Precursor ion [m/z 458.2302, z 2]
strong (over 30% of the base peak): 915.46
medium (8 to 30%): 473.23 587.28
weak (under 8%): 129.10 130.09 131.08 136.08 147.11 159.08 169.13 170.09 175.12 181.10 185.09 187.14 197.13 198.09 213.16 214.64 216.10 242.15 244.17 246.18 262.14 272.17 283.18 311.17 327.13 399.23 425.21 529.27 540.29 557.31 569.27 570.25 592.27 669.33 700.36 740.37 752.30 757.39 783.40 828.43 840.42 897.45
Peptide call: GGTINPNDK - secure
Theoretical neutral mass: 914.4458 Da
Matched intensity: 27%
Bond coverage: 5 of 8
Observed mass: 914.446 Da
Residues the ladder does not order: G1-T3, P6-N7
Fragment matches: [(129.10, "y1-H2O"), (130.09, "y1-NH3"), (147.11, "y1"), (198.09, "b3-H2O"), (216.10, "b3"), (262.14, "y2"), (311.17, "b4-H2O"), (327.13, "int PND"), (425.21, "b5-H2O"), (473.23, "y4"), (569.27, "y5-H2O"), (570.25, "y5-NH3"), (587.28, "y5"), (700.36, "y6"), (783.40, "y7-H2O"), (840.42, "y8-H2O")]

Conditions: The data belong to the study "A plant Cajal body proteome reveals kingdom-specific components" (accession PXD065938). Sampled organism(s): Nicotiana benthamiana. Sample details: material: leaf nuclear fractions and isolated Cajal bodies; extract: fluorescence-activated sorted nuclei and particles, crosslink reversed; method: label-free, Orbitrap Exploris 480, top20 HCD; pooled peak list. Protease for the digest: trypsin. Fragment m/z values are singly charged equivalents where a charge could be assigned, and as recorded otherwise.